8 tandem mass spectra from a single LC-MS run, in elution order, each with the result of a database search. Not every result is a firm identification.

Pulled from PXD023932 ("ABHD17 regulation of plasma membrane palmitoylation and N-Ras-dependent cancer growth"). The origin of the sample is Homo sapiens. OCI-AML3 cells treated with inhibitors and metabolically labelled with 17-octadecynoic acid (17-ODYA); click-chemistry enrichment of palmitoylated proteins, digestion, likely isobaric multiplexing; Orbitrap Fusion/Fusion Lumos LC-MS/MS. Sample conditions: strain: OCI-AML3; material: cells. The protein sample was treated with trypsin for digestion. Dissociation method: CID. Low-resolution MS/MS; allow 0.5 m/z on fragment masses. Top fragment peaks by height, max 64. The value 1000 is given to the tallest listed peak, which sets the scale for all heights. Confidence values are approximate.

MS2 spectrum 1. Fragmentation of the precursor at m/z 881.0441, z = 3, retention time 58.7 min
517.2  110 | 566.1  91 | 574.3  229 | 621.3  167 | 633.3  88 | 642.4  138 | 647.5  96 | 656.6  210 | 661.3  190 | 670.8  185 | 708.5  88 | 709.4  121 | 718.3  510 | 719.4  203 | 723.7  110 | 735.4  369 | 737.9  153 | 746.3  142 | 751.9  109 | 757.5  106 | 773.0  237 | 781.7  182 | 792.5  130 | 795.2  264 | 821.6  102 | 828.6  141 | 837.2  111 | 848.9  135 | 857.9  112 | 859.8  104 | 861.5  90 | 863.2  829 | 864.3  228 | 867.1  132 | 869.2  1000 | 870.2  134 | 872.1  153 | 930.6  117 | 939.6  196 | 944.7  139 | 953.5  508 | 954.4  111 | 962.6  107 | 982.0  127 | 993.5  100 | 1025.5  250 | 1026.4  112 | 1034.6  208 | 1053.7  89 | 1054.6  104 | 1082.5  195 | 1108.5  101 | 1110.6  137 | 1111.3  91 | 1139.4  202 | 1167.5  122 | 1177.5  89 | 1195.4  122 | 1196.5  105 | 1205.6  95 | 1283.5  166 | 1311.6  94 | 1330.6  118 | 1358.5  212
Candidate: (tmt)-GGGGGGYGSGGS(fo)SYGSGGGSYGSGGGGGGGR [very weak]; alternatively (tmt)-GGGGGGYGSGGSS(fo)YGSGGGSYGSGGGGGGGR [very weak]
The doubt is over which residue is modified.
Labelled peaks (top candidate):
m/z 517.2: y7
m/z 574.3: y8
m/z 642.4: y17^2+
m/z 661.3: y9
m/z 708.5: b15^2+
m/z 718.3: y10
m/z 719.4: y10 M+1
m/z 723.7: y18^2+
m/z 735.4: b7
m/z 751.9: b16^2+
m/z 792.5: b8
m/z 953.5: b21-H2O^2+ or y24^2+
m/z 962.6: b21^2+
m/z 993.5: b11
m/z 1025.5: y13 or b23-H2O^2+
m/z 1034.6: b23^2+
m/z 1082.5: y14
m/z 1108.5: b12
m/z 1139.4: y15
m/z 1177.5: b13-H2O or b28^2+
m/z 1195.4: b13
m/z 1196.5: b13 M+1
m/z 1205.6: b29^2+
m/z 1283.5: y17
m/z 1358.5: b14

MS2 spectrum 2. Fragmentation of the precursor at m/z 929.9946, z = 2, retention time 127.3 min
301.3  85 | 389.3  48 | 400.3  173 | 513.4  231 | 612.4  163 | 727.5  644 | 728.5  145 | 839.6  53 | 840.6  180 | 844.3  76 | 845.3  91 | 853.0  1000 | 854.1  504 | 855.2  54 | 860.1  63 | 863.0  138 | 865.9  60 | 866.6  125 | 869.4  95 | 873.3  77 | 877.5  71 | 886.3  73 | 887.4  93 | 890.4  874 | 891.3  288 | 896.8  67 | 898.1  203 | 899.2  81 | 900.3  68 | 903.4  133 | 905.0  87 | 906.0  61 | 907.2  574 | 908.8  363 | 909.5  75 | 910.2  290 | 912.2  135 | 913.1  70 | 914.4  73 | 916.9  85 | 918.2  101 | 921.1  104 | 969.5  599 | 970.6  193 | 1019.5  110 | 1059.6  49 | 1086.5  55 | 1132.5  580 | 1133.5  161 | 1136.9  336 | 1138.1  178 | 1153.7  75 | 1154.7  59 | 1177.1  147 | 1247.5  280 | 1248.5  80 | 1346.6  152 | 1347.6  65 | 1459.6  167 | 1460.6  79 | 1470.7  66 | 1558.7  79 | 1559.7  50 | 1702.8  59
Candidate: (tmt)-AVLVDLEPGTMDS(fo)VR [strong]
Elemental formula: C77[13C]4H136N19[15N]O27S | Share of listed intensity explained: 49%
Labelled peaks:
m/z 301.3: b1
m/z 389.3: y3
m/z 400.3: b2
m/z 513.4: b3
m/z 612.4: b4
m/z 727.5: b5
m/z 728.5: b5 M+1
m/z 840.6: b6
m/z 873.3: y8-NH3
m/z 890.4: y8
m/z 891.3: y8 M+1
m/z 921.1: p-H2O^2+
m/z 969.5: b7
m/z 970.6: b7 M+1
m/z 1019.5: y9
m/z 1132.5: y10
m/z 1133.5: y10 M+1
m/z 1247.5: y11
m/z 1248.5: y11 M+1
m/z 1346.6: y12
m/z 1347.6: y12 M+1
m/z 1459.6: y13
m/z 1460.6: y13 M+1
m/z 1470.7: b12
m/z 1558.7: y14
m/z 1559.7: y14 M+1

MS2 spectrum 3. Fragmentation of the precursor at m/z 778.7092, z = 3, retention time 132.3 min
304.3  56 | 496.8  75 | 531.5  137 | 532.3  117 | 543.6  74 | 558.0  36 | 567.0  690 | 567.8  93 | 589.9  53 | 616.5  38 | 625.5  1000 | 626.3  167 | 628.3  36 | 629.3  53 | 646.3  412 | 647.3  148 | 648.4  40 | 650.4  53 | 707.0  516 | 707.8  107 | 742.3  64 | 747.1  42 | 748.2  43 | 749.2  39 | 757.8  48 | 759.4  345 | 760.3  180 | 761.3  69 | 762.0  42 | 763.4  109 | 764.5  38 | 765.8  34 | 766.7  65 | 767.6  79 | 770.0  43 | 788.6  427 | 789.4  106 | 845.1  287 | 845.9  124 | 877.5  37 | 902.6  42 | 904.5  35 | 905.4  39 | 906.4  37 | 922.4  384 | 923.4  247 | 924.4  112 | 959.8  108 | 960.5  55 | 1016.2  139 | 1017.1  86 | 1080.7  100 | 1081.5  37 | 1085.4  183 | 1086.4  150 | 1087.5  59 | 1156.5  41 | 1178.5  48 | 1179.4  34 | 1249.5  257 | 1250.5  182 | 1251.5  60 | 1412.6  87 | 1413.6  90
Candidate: (tmt)-EYQLNDS(fo)AAYYLNDLER [strong]
Elemental formula: C100[13C]4H153N24[15N]O36 | Share of listed intensity explained: 69%
Labelled peaks:
m/z 304.3: y2
m/z 543.6: y8^2+
m/z 589.9: b8^2+
m/z 625.5: b9^2+
m/z 628.3: y5-H2O
m/z 629.3: y5-NH3
m/z 646.3: y5
m/z 647.3: y5 M+1
m/z 650.4: b3
m/z 707.0: b10^2+
m/z 742.3: y6-NH3
m/z 759.4: y6
m/z 760.3: y6 M+1
m/z 763.4: b4
m/z 764.5: b4 M+1
m/z 788.6: b11^2+
m/z 845.1: b12^2+
m/z 877.5: b5
m/z 904.5: y7-H2O
m/z 905.4: y7-NH3
m/z 922.4: y7
m/z 923.4: y7 M+1
m/z 959.8: b14^2+
m/z 1016.2: b15^2+
m/z 1080.7: b16^2+
m/z 1085.4: y8
m/z 1086.4: y8 M+1
m/z 1156.5: y9
m/z 1178.5: b8
m/z 1179.4: b8 M+1
m/z 1249.5: b9
m/z 1250.5: b9 M+1
m/z 1412.6: b10
m/z 1413.6: b10 M+1

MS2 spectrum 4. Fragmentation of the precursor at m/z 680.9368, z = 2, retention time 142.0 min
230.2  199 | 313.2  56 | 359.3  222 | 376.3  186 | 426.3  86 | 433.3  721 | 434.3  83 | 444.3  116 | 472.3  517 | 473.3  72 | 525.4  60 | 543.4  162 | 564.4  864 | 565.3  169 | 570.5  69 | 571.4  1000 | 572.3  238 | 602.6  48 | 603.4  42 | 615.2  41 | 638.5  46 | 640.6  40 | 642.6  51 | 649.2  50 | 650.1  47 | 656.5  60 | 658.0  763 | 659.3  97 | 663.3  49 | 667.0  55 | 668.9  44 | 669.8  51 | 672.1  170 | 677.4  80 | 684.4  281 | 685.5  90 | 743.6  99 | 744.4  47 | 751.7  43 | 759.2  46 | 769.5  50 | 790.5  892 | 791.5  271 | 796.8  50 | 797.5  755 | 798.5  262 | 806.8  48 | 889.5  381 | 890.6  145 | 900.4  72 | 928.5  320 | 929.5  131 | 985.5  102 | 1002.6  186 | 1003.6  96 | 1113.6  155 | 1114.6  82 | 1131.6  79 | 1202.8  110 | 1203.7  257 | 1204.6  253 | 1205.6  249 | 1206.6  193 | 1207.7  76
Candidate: (tmt)-T(fo)LVLLMGK(tmt) [strong]
Elemental formula: C57[13C]8H115N11[15N]2O15S | Share of listed intensity explained: 70%
Labelled peaks:
m/z 359.3: b1
m/z 376.3: y1
m/z 433.3: y2
m/z 434.3: y2 M+1
m/z 444.3: a2
m/z 472.3: b2
m/z 473.3: b2 M+1
m/z 543.4: a3
m/z 564.4: y3
m/z 565.3: y3 M+1
m/z 571.4: b3
m/z 572.3: b3 M+1
m/z 656.5: a4
m/z 672.1: p-H2O^2+
m/z 677.4: y4
m/z 684.4: b4
m/z 685.5: b4 M+1
m/z 769.5: a5
m/z 790.5: y5
m/z 791.5: y5 M+1
m/z 797.5: b5
m/z 798.5: b5 M+1
m/z 889.5: y6
m/z 890.6: y6 M+1
m/z 928.5: b6
m/z 929.5: b6 M+1
m/z 985.5: b7
m/z 1002.6: y7
m/z 1003.6: y7 M+1

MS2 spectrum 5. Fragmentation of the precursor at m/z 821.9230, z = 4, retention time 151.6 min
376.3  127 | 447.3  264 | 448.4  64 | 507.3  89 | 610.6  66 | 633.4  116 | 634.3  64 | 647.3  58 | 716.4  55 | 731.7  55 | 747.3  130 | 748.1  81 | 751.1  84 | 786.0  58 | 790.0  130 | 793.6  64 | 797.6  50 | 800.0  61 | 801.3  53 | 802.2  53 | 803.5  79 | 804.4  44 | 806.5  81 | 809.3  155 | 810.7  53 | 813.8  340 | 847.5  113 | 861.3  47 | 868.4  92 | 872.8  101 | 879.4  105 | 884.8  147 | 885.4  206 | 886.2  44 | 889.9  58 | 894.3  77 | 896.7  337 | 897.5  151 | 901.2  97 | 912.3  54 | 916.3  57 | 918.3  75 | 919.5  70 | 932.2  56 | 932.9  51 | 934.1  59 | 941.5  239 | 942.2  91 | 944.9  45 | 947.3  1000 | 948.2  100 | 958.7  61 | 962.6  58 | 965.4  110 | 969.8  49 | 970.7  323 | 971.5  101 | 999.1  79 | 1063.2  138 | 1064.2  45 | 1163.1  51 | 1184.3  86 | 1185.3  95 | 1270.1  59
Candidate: (tmt)-SGPFGQIFRPDNFVFGQS(fo)GAGNNWAK(tmt) [moderate]
Labelled peaks:
m/z 376.3: y1
m/z 447.3: y2
m/z 448.4: y2 M+1
m/z 633.4: y3
m/z 647.3: a5
m/z 716.4: b11^2+
m/z 747.3: y4 or y12^2+
m/z 803.5: b6
m/z 804.4: b6 M+1
m/z 896.7: b14^2+
m/z 1184.3: b20^2+
m/z 1185.3: y19^2+

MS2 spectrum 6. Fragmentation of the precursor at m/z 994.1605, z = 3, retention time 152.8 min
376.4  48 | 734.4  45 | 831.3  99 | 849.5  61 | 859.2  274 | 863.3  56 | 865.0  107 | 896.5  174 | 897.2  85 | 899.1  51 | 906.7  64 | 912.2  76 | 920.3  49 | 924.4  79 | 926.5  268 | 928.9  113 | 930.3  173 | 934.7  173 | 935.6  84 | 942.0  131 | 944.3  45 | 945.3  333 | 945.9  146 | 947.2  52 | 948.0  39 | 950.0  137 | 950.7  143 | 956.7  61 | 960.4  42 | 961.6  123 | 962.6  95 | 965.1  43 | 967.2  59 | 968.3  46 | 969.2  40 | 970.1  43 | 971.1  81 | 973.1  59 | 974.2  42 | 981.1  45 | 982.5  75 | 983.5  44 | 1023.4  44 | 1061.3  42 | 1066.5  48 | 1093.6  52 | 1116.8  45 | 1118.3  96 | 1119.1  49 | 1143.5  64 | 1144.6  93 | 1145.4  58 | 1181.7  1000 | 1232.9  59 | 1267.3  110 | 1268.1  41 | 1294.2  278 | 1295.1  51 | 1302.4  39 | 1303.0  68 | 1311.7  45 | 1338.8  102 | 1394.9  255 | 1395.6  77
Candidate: (tmt)-AEGSDVANAVLDGADC(cam)IMLS(fo)GETAK(tmt) [very weak]
Labelled peaks:
m/z 376.4: y1
m/z 734.4: y5
m/z 831.3: y6-H2O or a7
m/z 849.5: y6
m/z 859.2: b7
m/z 1066.5: b19^2+
m/z 1093.6: y8
m/z 1267.3: y23-H2O^2+ or b23^2+
m/z 1294.2: b24-H2O^2+

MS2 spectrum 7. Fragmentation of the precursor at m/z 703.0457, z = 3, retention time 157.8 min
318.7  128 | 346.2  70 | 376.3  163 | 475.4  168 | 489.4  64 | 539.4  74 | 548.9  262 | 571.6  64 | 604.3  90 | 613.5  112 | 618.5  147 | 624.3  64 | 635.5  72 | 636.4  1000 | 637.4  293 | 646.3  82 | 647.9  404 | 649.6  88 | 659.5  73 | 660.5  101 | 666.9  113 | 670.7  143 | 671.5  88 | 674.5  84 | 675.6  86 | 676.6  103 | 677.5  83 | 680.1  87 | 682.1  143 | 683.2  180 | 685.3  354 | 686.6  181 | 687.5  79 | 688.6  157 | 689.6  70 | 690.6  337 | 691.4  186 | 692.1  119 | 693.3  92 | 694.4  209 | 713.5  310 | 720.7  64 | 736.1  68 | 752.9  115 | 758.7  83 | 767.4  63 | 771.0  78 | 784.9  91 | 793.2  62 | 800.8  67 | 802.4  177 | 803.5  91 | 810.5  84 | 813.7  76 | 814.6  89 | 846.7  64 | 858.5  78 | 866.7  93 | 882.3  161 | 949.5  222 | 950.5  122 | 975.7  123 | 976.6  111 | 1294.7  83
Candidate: (tmt)-ISATSIFFES(fo)MPYK(tmt) [strong]
Elemental formula: C93[13C]8H153N17[15N]2O27S | Share of listed intensity explained: 38%
Labelled peaks:
m/z 318.7: y3^2+
m/z 376.3: y1
m/z 475.4: b7^2+
m/z 539.4: y2
m/z 548.9: b8^2+
m/z 604.3: b9-H2O^2+
m/z 613.5: b9^2+
m/z 636.4: y3
m/z 637.4: y3 M+1
m/z 670.7: b10^2+
m/z 767.4: y4
m/z 784.9: b12^2+
m/z 802.4: b6
m/z 803.5: b6 M+1
m/z 866.7: b13^2+
m/z 882.3: y5
m/z 949.5: b7
m/z 950.5: b7 M+1

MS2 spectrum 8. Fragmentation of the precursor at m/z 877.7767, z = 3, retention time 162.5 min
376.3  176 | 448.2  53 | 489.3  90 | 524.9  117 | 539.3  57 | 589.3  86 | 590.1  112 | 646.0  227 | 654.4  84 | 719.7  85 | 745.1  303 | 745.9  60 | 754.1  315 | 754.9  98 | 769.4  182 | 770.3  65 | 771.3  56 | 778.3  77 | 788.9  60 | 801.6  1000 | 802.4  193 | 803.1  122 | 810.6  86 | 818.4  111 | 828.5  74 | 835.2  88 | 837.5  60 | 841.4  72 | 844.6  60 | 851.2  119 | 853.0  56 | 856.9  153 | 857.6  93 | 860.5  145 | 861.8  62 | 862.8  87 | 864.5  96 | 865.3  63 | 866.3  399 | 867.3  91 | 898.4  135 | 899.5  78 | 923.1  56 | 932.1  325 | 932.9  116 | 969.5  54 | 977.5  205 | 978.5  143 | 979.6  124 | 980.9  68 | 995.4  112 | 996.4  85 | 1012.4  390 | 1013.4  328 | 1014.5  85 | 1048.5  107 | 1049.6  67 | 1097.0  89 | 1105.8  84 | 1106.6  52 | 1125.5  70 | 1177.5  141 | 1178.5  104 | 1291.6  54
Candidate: (tmt)-TAFDEAIAELDTLNEDS(fo)YK(tmt) [strong]
Elemental formula: C110[13C]8H181N23[15N]2O42 | Share of listed intensity explained: 55%
Labelled peaks:
m/z 376.3: y1
m/z 539.3: y2
m/z 589.3: b9^2+
m/z 646.0: b10^2+
m/z 654.4: y3
m/z 745.1: b12-H2O^2+
m/z 754.1: b12^2+
m/z 769.4: y4
m/z 770.3: y4 M+1
m/z 801.6: b13-H2O^2+
m/z 810.6: b13^2+
m/z 864.5: b6
m/z 865.3: b6 M+1
m/z 898.4: y5
m/z 899.5: y5 M+1
m/z 923.1: b15-H2O^2+
m/z 932.1: b15^2+
m/z 977.5: b7
m/z 978.5: b7 M+1
m/z 995.4: y6-NH3
m/z 996.4: y6-NH3 M+1
m/z 1012.4: y6
m/z 1048.5: b8
m/z 1049.6: b8 M+1
m/z 1125.5: y7
m/z 1177.5: b9
m/z 1178.5: b9 M+1